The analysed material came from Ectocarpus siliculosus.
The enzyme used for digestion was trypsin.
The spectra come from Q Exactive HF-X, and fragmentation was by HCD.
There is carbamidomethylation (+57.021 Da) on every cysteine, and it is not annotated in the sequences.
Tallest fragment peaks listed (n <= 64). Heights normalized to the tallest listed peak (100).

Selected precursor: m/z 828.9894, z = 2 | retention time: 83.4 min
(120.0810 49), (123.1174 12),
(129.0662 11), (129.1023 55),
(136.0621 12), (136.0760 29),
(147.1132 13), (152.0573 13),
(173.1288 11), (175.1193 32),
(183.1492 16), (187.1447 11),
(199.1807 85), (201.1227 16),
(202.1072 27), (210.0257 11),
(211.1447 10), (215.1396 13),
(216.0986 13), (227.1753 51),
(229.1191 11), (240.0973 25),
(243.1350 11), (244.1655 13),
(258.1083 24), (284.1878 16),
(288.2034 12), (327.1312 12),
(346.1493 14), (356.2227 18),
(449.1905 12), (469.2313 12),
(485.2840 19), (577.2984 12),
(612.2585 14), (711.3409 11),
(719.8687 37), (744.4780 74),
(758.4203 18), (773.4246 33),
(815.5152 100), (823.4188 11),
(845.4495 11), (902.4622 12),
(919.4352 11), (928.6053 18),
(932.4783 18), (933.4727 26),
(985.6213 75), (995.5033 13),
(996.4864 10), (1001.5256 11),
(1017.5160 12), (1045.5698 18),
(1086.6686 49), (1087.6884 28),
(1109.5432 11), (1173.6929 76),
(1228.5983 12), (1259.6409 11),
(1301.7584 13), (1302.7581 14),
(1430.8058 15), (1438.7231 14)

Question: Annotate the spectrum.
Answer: [(175.12, "y1"), (288.20, "y2"), (744.48, "y6"), (815.52, "y7"), (928.61, "y8"), (985.62, "y9"), (1086.67, "y10"), (1173.69, "y11"), (1301.76, "y12"), (1430.81, "y13"), (227.18, "b2"), (356.22, "b3"), (199.18, "a2"), (183.15, "PI-28 internal"), (211.14, "PI internal"), (215.14, "IE-28 internal"), (216.10, "QS internal"), (240.10, "EQ-18 internal"), (243.14, "IE internal"), (258.11, "EQ internal"), (120.08, "immonium F"), (1302.76, "y12 M+1")]

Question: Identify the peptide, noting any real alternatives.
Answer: LIEQSTGIAPIFVIR (99%)

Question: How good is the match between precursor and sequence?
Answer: Since the calculated m/z is 828.9878, the error works out to +1.9 ppm.